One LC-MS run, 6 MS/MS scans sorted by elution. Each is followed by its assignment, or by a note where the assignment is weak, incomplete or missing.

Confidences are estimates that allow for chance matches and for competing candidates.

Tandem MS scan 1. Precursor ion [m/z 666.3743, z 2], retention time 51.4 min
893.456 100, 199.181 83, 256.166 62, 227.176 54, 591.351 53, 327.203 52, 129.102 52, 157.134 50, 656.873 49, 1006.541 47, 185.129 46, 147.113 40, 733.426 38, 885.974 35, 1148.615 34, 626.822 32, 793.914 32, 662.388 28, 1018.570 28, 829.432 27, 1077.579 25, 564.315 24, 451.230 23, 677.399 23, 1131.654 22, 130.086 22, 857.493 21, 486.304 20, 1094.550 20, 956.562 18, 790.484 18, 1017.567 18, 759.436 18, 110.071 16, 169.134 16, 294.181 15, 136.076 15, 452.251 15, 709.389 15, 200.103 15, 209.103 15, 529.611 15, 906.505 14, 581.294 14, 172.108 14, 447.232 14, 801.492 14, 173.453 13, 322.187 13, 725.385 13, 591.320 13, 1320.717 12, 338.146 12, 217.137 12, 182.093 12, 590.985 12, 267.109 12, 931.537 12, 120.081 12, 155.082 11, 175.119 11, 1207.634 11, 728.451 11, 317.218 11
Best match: unidentified

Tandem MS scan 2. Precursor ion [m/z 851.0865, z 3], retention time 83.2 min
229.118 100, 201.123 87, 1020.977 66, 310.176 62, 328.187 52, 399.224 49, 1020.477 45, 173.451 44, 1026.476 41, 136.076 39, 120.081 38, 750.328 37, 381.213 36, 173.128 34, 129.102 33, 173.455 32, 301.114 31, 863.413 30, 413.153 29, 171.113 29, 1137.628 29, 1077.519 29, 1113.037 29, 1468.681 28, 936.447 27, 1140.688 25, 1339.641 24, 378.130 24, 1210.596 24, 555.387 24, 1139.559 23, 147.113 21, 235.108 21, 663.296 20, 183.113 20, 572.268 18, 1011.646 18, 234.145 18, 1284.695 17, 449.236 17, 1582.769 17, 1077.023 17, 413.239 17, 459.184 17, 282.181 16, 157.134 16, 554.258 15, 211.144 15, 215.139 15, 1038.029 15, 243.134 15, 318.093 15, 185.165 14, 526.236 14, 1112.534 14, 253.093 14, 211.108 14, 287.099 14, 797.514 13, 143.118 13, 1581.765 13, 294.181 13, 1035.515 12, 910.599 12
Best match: EVVALGGGDTALEEALYLSHIC(+47.98)SR 0.85
Mods: trioxidation on C22; Source protein: Thioredoxin reductase (trxB, A0A2D3WCU2); Species: Sulfurospirillum cavolei
Annotation:
229.118 100 [b2], 201.123 87 [a2], 1020.977 66 [y19 2+ iso1], 310.176 62 [b3-H2O], 328.187 52 [b3], 399.224 49 [b4], 1020.477 45 [y19 2+], 173.451 44 [unassigned], 1026.476 41 [y8], 136.076 39 [imm Y], 120.081 38 [unassigned], 750.328 37 [y6], 381.213 36 [b4-H2O], 173.128 34 [unassigned], 129.102 33 [unassigned], 173.455 32 [unassigned], 301.114 31 [unassigned], 863.413 30 [y7], 413.153 29 [y3], 171.113 29 [int. VA], 1137.628 29 [unassigned], 1077.519 29 [y20 2+ iso1], 1113.037 29 [y21 2+ iso1], 1468.681 28 [y12], 936.447 27 [unassigned], 1140.688 25 [unassigned], 1339.641 24 [y11], 378.130 24 [unassigned], 1210.596 24 [y10], 555.387 24 [unassigned], 1139.559 23 [y9], 147.113 21 [unassigned], 235.108 21 [unassigned], 663.296 20 [y5], 183.113 20 [unassigned], 572.268 18 [unassigned], 1011.646 18 [unassigned], 234.145 18 [unassigned], 1284.695 17 [unassigned], 449.236 17 [unassigned], 1582.769 17 [y13 iso1], 1077.023 17 [y20 2+], 413.239 17 [unassigned], 459.184 17 [unassigned], 282.181 16 [unassigned], 157.134 16 [unassigned], 554.258 15 [unassigned], 211.144 15 [unassigned], 215.139 15 [int. LE-CO], 1038.029 15 [unassigned], 243.134 15 [int. LE], 318.093 15 [unassigned], 185.165 14 [unassigned], 526.236 14 [y4], 1112.534 14 [y21 2+], 253.093 14 [unassigned], 211.108 14 [b2-H2O], 287.099 14 [int. GGGD], 797.514 13 [unassigned], 143.118 13 [int. VA-CO], 1581.765 13 [y13], 294.181 13 [unassigned], 1035.515 12 [unassigned], 910.599 12 [unassigned]

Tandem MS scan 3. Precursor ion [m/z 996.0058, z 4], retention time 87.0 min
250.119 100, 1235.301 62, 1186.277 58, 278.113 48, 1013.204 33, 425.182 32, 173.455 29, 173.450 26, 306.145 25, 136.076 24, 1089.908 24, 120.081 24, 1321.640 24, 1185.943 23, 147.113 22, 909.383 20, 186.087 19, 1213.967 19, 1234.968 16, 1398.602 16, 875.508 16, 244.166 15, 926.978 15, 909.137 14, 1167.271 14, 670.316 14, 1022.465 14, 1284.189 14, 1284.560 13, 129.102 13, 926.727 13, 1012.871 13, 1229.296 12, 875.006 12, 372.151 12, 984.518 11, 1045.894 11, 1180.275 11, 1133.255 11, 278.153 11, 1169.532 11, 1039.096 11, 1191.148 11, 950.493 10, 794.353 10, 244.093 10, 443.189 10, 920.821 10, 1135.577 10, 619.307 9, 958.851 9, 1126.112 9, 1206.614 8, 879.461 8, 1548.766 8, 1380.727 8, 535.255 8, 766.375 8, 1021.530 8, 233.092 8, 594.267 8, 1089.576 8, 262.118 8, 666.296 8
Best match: NYFGTMMVYLGHADGM(+15.99)VSGAIHTTQETIRPALQIIK via the M+1 peak 0.50 / NYFGTMMVYLGH(+15.99)ADGMVSGAIHTTQETIRPALQIIK via the M+1 peak 0.20 / NYFGTMM(+15.99)VYLGHADGMVSGAIHTTQETIRPALQIIK via the M+1 peak 0.10 / NYFGTM(+15.99)MVYLGHADGMVSGAIHTTQETIRPALQIIK via the M+1 peak 0.10
Source protein: Phosphate acetyltransferase (pta, A0AA86DY27); Species: Sulfurospirillum multivorans
Annotation for the first candidate:
250.119 100 [a2], 1235.301 62 [y34 3+ iso1], 1186.277 58 [y33 3+ iso1], 278.113 48 [b2], 1013.204 33 [y28 3+ iso1], 425.182 32 [b3], 173.455 29 [unassigned], 173.450 26 [unassigned], 306.145 25 [int. FGT], 136.076 24 [imm Y], 1089.908 24 [y30 3+ iso1], 120.081 24 [imm F], 1321.640 24 [unassigned], 1185.943 23 [y33 3+], 147.113 22 [y1], 909.383 20 [unassigned], 186.087 19 [unassigned], 1213.967 19 [unassigned], 1234.968 16 [y34 3+], 1398.602 16 [unassigned], 875.508 16 [y15 2+ iso1], 244.166 15 [unassigned], 926.978 15 [unassigned], 909.137 14 [unassigned], 1167.271 14 [unassigned], 670.316 14 [unassigned], 1022.465 14 [unassigned], 1284.189 14 [unassigned], 1284.560 13 [unassigned], 129.102 13 [y1-H2O], 926.727 13 [unassigned], 1012.871 13 [y28 3+], 1229.296 12 [unassigned], 875.006 12 [y15 2+], 372.151 12 [unassigned], 984.518 11 [unassigned], 1045.894 11 [y29 3+], 1180.275 11 [unassigned], 1133.255 11 [y31 3+], 278.153 11 [unassigned], 1169.532 11 [unassigned], 1039.096 11 [y19 2+], 1191.148 11 [unassigned], 950.493 10 [unassigned], 794.353 10 [unassigned], 244.093 10 [int. ADG], 443.189 10 [unassigned], 920.821 10 [y26 3+], 1135.577 10 [unassigned], 619.307 9 [unassigned], 958.851 9 [unassigned], 1126.112 9 [unassigned], 1206.614 8 [unassigned], 879.461 8 [unassigned], 1548.766 8 [unassigned], 1380.727 8 [y26 2+], 535.255 8 [unassigned], 766.375 8 [unassigned], 1021.530 8 [unassigned], 233.092 8 [unassigned], 594.267 8 [unassigned], 1089.576 8 [y30 3+], 262.118 8 [unassigned], 666.296 8 [unassigned]

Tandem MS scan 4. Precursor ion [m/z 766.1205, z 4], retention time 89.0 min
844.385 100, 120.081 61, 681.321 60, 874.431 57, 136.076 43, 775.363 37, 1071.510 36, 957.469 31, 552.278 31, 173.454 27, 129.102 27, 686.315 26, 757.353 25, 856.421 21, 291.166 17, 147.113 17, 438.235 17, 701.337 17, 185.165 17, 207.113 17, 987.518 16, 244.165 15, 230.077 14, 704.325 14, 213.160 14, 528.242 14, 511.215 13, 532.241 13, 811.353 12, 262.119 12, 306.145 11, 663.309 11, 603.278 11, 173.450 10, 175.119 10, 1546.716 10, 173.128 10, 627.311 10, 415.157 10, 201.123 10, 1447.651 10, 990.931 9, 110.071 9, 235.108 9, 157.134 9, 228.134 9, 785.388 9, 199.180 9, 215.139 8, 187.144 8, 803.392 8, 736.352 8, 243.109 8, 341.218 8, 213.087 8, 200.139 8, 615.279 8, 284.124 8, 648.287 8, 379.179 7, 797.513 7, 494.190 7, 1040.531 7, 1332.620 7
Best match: APDFTATAVLGDNQIVDNFNLYENFGSK via the M+1 peak 0.98
Mods: none; Source protein: 26 kDa antigen (SMUL_0301, A0AA86DX45); Species: Sulfurospirillum multivorans
Annotation:
844.385 100 [y7], 120.081 61 [imm F], 681.321 60 [y6], 874.431 57 [b9], 136.076 43 [imm Y], 775.363 37 [b8], 1071.510 36 [y9], 957.469 31 [y8], 552.278 31 [y5], 173.454 27 [unassigned], 129.102 27 [y1-H2O], 686.315 26 [b7-H2O], 757.353 25 [b8-H2O], 856.421 21 [b9-H2O], 291.166 17 [y3], 147.113 17 [y1], 438.235 17 [y4], 701.337 17 [unassigned], 185.165 17 [int. VL-CO], 207.113 17 [unassigned], 987.518 16 [b10], 244.165 15 [unassigned], 230.077 14 [int. DN], 704.325 14 [b7], 213.160 14 [int. VL], 528.242 14 [unassigned], 511.215 13 [unassigned], 532.241 13 [b5], 811.353 12 [unassigned], 262.119 12 [int. NF], 306.145 11 [unassigned], 663.309 11 [y6-H2O], 603.278 11 [b6], 173.450 10 [unassigned], 175.119 10 [unassigned], 1546.716 10 [y13], 173.128 10 [unassigned], 627.311 10 [unassigned], 415.157 10 [int. GDNQ], 201.123 10 [unassigned], 1447.651 10 [y12], 990.931 9 [unassigned], 110.071 9 [unassigned], 235.108 9 [unassigned], 157.134 9 [unassigned], 228.134 9 [int. NL], 785.388 9 [unassigned], 199.180 9 [unassigned], 215.139 8 [unassigned], 187.144 8 [unassigned], 803.392 8 [unassigned], 736.352 8 [unassigned], 243.109 8 [int. NQ], 341.218 8 [int. QIV], 213.087 8 [int. PD], 200.139 8 [int. NL-CO], 615.279 8 [unassigned], 284.124 8 [b3], 648.287 8 [unassigned], 379.179 7 [unassigned], 797.513 7 [unassigned], 494.190 7 [unassigned], 1040.531 7 [unassigned], 1332.620 7 [y11]

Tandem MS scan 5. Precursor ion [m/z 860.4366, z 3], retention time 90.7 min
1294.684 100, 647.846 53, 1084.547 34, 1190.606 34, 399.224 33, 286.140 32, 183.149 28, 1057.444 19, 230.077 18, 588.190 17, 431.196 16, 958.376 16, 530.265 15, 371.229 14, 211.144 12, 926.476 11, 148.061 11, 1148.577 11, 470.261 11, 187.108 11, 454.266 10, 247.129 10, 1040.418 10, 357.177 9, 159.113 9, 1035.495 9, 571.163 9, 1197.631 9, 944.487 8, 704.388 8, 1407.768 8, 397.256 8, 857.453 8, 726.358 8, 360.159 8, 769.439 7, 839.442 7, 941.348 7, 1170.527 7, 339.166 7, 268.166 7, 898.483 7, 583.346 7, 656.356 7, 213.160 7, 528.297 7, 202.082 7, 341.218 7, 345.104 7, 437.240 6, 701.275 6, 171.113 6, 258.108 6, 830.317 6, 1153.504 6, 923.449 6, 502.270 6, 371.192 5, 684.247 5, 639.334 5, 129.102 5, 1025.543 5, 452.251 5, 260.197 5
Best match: NDDNELEQVLIPIGEELQMHLK via the M+2 peak 0.99
Mods: none; Source protein: Metalloprotease (SMUL_2227, A0AA86E027); Species: Sulfurospirillum multivorans
Annotation:
1294.684 100 [y11], 647.846 53 [y11 2+], 1084.547 34 [y9], 1190.606 34 [unassigned], 399.224 33 [unassigned], 286.140 32 [unassigned], 183.149 28 [int. IP-CO], 1057.444 19 [b9], 230.077 18 [b2], 588.190 17 [b5], 431.196 16 [unassigned], 958.376 16 [b8], 530.265 15 [unassigned], 371.229 14 [unassigned], 211.144 12 [int. IP], 926.476 11 [unassigned], 148.061 11 [unassigned], 1148.577 11 [unassigned], 470.261 11 [int. LEQV], 187.108 11 [unassigned], 454.266 10 [unassigned], 247.129 10 [unassigned], 1040.418 10 [b9-NH3], 357.177 9 [int. NEL], 159.113 9 [unassigned], 1035.495 9 [unassigned], 571.163 9 [b5-NH3], 1197.631 9 [y10], 944.487 8 [unassigned], 704.388 8 [y12 2+], 1407.768 8 [y12], 397.256 8 [y3], 857.453 8 [unassigned], 726.358 8 [unassigned], 360.159 8 [unassigned], 769.439 7 [y6], 839.442 7 [unassigned], 941.348 7 [b8-NH3], 1170.527 7 [b10], 339.166 7 [int. NEL-H2O], 268.166 7 [int. PIG], 898.483 7 [y7], 583.346 7 [unassigned], 656.356 7 [y5], 213.160 7 [int. VL], 528.297 7 [y4], 202.082 7 [a2], 341.218 7 [int. QVL], 345.104 7 [b3], 437.240 6 [unassigned], 701.275 6 [b6], 171.113 6 [int. IG], 258.108 6 [int. EQ], 830.317 6 [b7], 1153.504 6 [b10-NH3], 923.449 6 [unassigned], 502.270 6 [unassigned], 371.192 5 [int. LEQ], 684.247 5 [b6-NH3], 639.334 5 [y5-NH3], 129.102 5 [y1-H2O], 1025.543 5 [unassigned], 452.251 5 [unassigned], 260.197 5 [y2]

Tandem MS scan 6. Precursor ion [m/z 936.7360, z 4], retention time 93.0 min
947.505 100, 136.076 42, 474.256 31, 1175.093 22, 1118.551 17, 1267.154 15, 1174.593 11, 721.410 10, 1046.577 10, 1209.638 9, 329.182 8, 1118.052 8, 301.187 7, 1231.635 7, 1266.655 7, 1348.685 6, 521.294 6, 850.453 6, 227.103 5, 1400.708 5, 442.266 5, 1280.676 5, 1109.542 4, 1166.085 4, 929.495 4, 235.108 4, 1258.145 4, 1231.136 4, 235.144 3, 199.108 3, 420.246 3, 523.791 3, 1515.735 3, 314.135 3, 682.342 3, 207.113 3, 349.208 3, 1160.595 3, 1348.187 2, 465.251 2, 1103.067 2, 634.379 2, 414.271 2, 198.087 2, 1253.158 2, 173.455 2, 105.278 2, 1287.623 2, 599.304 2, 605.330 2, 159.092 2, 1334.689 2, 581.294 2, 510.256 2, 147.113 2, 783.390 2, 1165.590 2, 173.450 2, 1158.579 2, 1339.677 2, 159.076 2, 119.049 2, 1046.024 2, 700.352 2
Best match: ASGIIYSLTHDEIDKLYN(+0.98)GSGLLAYVPESLTATTK via the M+2 peak 0.55 / ASGIIYSLTHDEIDKLYNGSGLLAYVPESLTATTK via the M+3 peak 0.35
Source protein: Uncharacterized protein (SMUL_0451, A0AA86AKV5); Species: Sulfurospirillum multivorans
Annotation for the first candidate:
947.505 100 [y9], 136.076 42 [imm Y], 474.256 31 [y9 2+], 1175.093 22 [b22 2+], 1118.551 17 [b21 2+], 1267.154 15 [b24 2+], 1174.593 11 [unassigned], 721.410 10 [y7], 1046.577 10 [y10], 1209.638 9 [y11], 329.182 8 [b4], 1118.052 8 [unassigned], 301.187 7 [a4], 1231.635 7 [b23 2+], 1266.655 7 [unassigned], 1348.685 6 [b25 2+], 521.294 6 [y5], 850.453 6 [y8], 227.103 5 [int. PE], 1400.708 5 [b13], 442.266 5 [b5], 1280.676 5 [y12], 1109.542 4 [b21-H2O 2+], 1166.085 4 [b22-H2O 2+], 929.495 4 [y9-H2O], 235.108 4 [int. AY], 1258.145 4 [b24-H2O 2+], 1231.136 4 [unassigned], 235.144 3 [unassigned], 199.108 3 [int. PE-CO], 420.246 3 [y4], 523.791 3 [y10 2+], 1515.735 3 [b14], 314.135 3 [int. PES], 682.342 3 [unassigned], 207.113 3 [int. AY-CO], 349.208 3 [y3], 1160.595 3 [unassigned], 1348.187 2 [unassigned], 465.251 2 [y9-H2O 2+], 1103.067 2 [unassigned], 634.379 2 [y6], 414.271 2 [a5], 198.087 2 [b3-H2O], 1253.158 2 [unassigned], 173.455 2 [unassigned], 105.278 2 [unassigned], 1287.623 2 [b12], 599.304 2 [int. PESLTA], 605.330 2 [b6], 159.092 2 [unassigned], 1334.689 2 [unassigned], 581.294 2 [unassigned], 510.256 2 [unassigned], 147.113 2 [y1], 783.390 2 [unassigned], 1165.590 2 [b33 3+], 173.450 2 [unassigned], 1158.579 2 [b11], 1339.677 2 [b25-H2O 2+], 159.076 2 [b2], 119.049 2 [unassigned], 1046.024 2 [unassigned], 700.352 2 [unassigned]

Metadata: The study covers Sulfurospirillum multivorans and Sulfurospirillum cavolei NBRC 109482. Recorded for this sample: material: cells; extract: crude extract, short SDS gel cleanup. The protease used was trypsin. Instrument = Orbitrap Fusion; fragmentation = HCD.